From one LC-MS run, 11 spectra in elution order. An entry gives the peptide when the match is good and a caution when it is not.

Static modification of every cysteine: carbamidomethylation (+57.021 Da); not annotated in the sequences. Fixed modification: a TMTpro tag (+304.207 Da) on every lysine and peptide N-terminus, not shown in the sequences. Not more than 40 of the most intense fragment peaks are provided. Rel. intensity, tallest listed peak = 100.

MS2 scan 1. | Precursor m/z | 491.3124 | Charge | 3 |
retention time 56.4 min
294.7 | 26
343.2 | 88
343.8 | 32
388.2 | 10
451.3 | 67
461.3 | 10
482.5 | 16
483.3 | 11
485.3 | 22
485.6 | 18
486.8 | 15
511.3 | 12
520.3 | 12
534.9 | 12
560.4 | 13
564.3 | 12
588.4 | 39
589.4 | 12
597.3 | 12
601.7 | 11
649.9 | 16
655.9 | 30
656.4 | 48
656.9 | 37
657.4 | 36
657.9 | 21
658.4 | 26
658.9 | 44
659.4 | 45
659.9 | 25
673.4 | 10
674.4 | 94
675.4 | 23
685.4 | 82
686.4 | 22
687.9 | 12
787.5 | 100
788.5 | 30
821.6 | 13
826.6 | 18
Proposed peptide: VGVNLPHK 0.99
Peaks accounted for: y2²⁺ 294.7, y3²⁺ 343.2, y1 451.3, b2 461.3, prec-H2O³⁺ 485.3, b7²⁺ 511.3, y7²⁺ 534.9, b3 560.4, y2 588.4, y2 13C 589.4, b4 674.4, b4 13C 675.4, y3 685.4, y3 13C 686.4, b5 787.5, b5 13C 788.5

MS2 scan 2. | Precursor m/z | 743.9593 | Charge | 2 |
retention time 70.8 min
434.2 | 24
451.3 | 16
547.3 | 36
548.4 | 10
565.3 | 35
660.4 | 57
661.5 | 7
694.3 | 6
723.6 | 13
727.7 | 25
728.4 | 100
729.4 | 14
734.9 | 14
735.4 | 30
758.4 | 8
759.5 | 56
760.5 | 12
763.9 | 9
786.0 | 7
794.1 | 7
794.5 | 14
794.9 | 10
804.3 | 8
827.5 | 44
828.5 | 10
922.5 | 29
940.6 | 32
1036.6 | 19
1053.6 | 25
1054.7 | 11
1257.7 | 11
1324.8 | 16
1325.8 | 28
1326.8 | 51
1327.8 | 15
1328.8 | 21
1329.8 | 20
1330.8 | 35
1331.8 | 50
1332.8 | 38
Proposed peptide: ELLVYNK 0.99
Peaks accounted for: b1 434.2, y1 451.3, b2 547.3, b2 13C 548.4, y2 565.3, b3 660.4, b3 13C 661.5, y3 728.4, y3 13C 729.4, prec-H2O²⁺ 734.9, b4 759.5, b4 13C 760.5, y4 827.5, y4 13C 828.5, b5 922.5, y5 940.6, b6 1036.6, y6 1053.6, y6 13C 1054.7

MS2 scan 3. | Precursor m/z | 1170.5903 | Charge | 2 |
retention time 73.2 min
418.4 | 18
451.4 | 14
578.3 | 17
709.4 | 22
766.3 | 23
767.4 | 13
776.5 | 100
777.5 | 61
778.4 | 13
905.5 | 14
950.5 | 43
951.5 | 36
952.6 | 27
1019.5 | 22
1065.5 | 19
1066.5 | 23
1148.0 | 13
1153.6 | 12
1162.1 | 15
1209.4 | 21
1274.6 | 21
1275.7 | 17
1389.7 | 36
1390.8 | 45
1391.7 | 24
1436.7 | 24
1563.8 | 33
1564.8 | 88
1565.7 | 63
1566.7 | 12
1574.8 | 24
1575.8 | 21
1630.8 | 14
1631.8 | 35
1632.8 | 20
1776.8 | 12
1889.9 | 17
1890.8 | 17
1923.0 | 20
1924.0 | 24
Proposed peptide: LCMGPSPN[+0.9840]LCEPNNK 0.65 or LCMGPSPNLCEPNNK at M+1 0.10 or something unlisted 0.25
Either deamidation, or the instrument picked a heavier isotope.
Peaks accounted for for the first candidate: b1 418.4, y1 451.4, b2 578.3, b3 709.4, b4 766.3, b4 13C 767.4, y4 776.5, y4 13C 777.5, y5 905.5, b6 950.5, a7 1019.5, y6 1065.5, y9 1390.8, y9 13C 1391.7, b11 1564.8, b11 13C 1565.7, y11 1574.8, y11 13C 1575.8, y12 1631.8, y12 13C 1632.8, b14 1889.9, b14 13C 1890.8, y14 1923.0, y14 13C 1924.0

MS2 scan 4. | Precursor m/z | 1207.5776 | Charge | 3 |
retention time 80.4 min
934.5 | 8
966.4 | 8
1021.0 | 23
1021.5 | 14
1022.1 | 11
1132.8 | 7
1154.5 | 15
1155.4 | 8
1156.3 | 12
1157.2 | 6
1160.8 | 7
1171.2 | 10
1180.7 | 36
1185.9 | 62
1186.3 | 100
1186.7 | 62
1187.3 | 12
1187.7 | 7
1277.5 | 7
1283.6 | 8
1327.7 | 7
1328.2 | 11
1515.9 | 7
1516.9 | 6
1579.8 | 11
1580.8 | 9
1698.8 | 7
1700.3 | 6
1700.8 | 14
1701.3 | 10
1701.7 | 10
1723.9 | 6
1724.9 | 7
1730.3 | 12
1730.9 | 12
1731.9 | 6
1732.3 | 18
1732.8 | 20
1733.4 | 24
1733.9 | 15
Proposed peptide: LCM[+15.9949]GPSPNLCEPNNKEGYYGYTGAFR at M+1 0.45 or LCM[+15.9949]GPSPNLCEPN[+0.9840]NKEGYYGYTGAFR 0.05 or LCM[+15.9949]GPSPNLCEPNN[+0.9840]KEGYYGYTGAFR 0.05 or something unlisted 0.45
Peaks accounted for for the first candidate: y8 934.5, b6 966.4, y15²⁺ 1021.0, y10 1154.5, y10 13C 1155.4, y11 1283.6, y20²⁺ 1327.7, b11 1579.8, b11 13C 1580.8, y12-NH3 1698.8

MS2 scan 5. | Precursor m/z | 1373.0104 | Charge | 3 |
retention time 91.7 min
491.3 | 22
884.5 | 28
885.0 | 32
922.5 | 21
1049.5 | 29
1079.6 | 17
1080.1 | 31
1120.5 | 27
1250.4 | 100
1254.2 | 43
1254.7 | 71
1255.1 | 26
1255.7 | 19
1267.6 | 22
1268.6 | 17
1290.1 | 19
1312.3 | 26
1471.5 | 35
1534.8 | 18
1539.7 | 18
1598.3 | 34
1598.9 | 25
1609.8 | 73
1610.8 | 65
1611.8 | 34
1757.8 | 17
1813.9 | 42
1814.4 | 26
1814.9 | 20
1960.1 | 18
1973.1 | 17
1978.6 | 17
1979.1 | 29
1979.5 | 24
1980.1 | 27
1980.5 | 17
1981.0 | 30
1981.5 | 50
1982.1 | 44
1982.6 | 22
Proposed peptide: ADIGCTPGSGKDYAGVFSDAGLTFASSSGQQTAQR at M+1 0.55 or something unlisted 0.45
Peaks accounted for: b2 491.3, b12²⁺ 884.5, b6 922.5, y10 1049.5, b16²⁺ 1079.6, y11 1120.5, b19²⁺ 1254.2, y12 1267.6, y12 13C 1268.6, b20²⁺ 1290.1, y16 1609.8, y16 13C 1610.8, b30²⁺ 1757.8, y33²⁺ 1813.9

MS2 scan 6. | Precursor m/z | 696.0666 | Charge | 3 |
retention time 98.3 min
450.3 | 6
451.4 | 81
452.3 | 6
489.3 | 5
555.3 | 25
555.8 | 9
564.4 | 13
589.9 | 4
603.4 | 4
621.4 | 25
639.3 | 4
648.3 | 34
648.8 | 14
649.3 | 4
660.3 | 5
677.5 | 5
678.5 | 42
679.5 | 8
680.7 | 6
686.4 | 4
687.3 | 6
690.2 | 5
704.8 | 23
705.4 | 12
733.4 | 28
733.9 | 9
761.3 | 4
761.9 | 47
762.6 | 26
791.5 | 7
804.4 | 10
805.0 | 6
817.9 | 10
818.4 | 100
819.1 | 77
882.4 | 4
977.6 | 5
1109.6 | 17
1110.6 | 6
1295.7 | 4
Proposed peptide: EYVGENIWLGGIK 0.99
Peaks accounted for: y1 451.4, y1 13C 452.3, y6²⁺ 489.3, b7²⁺ 555.3, y2 564.4, y3 621.4, b8-H2O²⁺ 639.3, b8²⁺ 648.3, y4 678.5, y4 13C 679.5, prec-H2O³⁺ 690.2, b9²⁺ 704.8, b10²⁺ 733.4, b11²⁺ 761.9, y5 791.5, y12-H2O²⁺ 817.9, b12²⁺ 818.4, b5 882.4, y6 977.6, b7 1109.6, b7 13C 1110.6, b8 1295.7

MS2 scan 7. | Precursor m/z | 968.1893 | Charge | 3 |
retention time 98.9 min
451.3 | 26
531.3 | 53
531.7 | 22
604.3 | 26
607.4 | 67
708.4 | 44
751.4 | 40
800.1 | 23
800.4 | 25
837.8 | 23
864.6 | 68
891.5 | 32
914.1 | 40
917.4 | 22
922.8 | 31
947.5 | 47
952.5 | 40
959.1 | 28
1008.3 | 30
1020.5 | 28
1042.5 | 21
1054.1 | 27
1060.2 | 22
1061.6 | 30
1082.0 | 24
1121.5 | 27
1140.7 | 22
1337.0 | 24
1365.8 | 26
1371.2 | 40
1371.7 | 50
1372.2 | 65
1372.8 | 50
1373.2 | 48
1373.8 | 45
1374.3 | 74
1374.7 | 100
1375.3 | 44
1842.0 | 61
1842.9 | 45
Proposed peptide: GGGAGFISGLSYLELDNPAGN[+0.9840]KR 0.40 or something unlisted 0.60
Peaks accounted for: y7²⁺ 531.3, b5 604.3, y2 607.4, b6 751.4, b7 864.6, y13²⁺ 891.5, y6 947.5, b9 1008.3, y16²⁺ 1020.5, y7 1061.6, b20-H2O²⁺ 1082.0, b10 1121.5, b12 1371.7, b16 1842.0, b16 13C 1842.9

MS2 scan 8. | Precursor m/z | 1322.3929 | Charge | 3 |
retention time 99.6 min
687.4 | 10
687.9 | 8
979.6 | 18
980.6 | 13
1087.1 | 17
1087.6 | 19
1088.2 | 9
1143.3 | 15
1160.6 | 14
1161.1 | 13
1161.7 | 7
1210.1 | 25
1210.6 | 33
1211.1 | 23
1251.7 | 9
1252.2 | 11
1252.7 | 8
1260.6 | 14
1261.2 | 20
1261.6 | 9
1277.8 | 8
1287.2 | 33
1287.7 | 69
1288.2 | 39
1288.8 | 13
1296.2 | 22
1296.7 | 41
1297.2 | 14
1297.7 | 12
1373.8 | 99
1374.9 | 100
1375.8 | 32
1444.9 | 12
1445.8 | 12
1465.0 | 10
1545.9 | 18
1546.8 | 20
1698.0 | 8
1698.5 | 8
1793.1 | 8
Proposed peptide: GKATEEYQSGQGTQVFVTAPPSLPVVIGPLER at M+1 0.50 or something unlisted 0.50
Peaks accounted for: y13²⁺ 687.4, y9 979.6, y9 13C 980.6, b15²⁺ 1087.1, b16²⁺ 1160.6, b17²⁺ 1210.6, b18-H2O²⁺ 1251.7, b18²⁺ 1260.6, b19-H2O²⁺ 1287.2, b19²⁺ 1296.2, y13 1373.8, y13 13C 1374.9, y14 1444.9, y14 13C 1445.8, y15 1545.9, y15 13C 1546.8, y31-H2O²⁺ 1793.1

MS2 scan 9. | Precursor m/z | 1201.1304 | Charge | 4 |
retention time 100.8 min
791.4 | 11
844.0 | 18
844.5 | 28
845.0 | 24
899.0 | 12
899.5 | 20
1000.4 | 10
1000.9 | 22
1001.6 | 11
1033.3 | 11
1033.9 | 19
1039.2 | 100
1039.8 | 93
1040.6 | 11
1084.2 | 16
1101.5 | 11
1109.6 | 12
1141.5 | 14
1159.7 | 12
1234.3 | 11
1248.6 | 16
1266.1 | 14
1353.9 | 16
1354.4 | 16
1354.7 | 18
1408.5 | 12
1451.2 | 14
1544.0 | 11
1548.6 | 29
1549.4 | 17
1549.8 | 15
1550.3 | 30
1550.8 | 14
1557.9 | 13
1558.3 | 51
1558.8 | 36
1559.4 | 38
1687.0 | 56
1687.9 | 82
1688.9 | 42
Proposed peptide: TYQKPIIQSEYGAETIVGFHQDPPLMFTEEYQK at M+1 0.65 or TYQ[+0.9840]KPIIQSEYGAETIVGFHQDPPLMFTEEYQK 0.10 or TYQKPIIQ[+0.9840]SEYGAETIVGFHQDPPLMFTEEYQK 0.10 or something unlisted 0.15
Peaks accounted for for the first candidate: y11²⁺ 844.0, b10²⁺ or y20-H2O³⁺ 899.5, y5 1000.4, b22³⁺ 1039.2, y6 1101.5, b25³⁺ 1141.5, b15²⁺ 1159.7, y7 1248.6, b17²⁺ 1266.1, b30³⁺ 1353.9, b22²⁺ 1557.9, y11 1687.0

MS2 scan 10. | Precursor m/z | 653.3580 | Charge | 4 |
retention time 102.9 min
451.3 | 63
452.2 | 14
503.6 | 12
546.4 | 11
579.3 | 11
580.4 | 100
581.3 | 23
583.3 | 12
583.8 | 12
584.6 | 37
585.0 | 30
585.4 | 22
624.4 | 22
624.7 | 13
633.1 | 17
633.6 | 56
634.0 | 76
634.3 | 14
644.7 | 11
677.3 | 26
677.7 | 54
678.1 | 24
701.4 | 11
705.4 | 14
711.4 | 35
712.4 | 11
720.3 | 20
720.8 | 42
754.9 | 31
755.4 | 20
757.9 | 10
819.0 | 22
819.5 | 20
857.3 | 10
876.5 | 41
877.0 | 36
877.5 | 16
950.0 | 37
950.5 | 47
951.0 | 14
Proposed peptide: KPSIMDEVQDFMEK at M+1 0.99
Peaks accounted for: y1 451.3, y1 13C 452.2, y2 580.4, y2 13C 581.3, b5²⁺ 583.3, b7²⁺ 705.4, y3 711.4, y3 13C 712.4, b8²⁺ 754.9, b9²⁺ 819.0, b10²⁺ 876.5, b11²⁺ 950.0

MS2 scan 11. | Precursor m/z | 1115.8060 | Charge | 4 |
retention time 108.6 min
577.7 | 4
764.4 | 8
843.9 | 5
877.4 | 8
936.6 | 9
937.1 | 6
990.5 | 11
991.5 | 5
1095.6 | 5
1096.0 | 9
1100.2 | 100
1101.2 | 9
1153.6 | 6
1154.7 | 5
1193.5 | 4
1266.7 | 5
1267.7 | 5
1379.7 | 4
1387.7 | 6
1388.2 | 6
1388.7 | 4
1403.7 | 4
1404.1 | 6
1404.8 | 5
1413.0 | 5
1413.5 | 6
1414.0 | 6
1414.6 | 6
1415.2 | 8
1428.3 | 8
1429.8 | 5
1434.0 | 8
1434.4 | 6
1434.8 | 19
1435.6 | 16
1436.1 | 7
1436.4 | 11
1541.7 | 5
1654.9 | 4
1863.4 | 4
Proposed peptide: SEENILYLLCNPWCKEDTVFM[+15.9949]PDEDERK at M+1 0.45 or SEENILYLLCN[+0.9840]PWCKEDTVFM[+15.9949]PDEDERK 0.40 or something unlisted 0.15
Either deamidation, or the instrument picked a heavier isotope.
Peaks accounted for for the first candidate: b4 764.4, y11²⁺ 843.9, b5 877.4, y17³⁺ 936.6, b6 990.5, b6 13C 991.5, y6 1095.6, b7 1153.6, b7 13C 1154.7, b8 1266.7, b8 13C 1267.7, b9 1379.7, y17²⁺ 1403.7

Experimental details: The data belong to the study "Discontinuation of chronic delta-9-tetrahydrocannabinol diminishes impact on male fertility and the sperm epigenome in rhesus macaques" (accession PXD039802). The sample material stems from Macaca mulatta. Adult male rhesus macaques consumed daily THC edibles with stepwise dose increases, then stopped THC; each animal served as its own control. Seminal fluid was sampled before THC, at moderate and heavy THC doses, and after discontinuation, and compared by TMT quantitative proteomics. The sample: run type: fraction series; material: seminal fluid; mixed conditions: pre-THC, moderate THC, heavy THC and post-discontinuation samples plus pooled reference. The protein sample was treated with trypsin for digestion. Note that the instrument was Orbitrap Fusion. Low-resolution MS/MS; allow 0.5 m/z on fragment masses.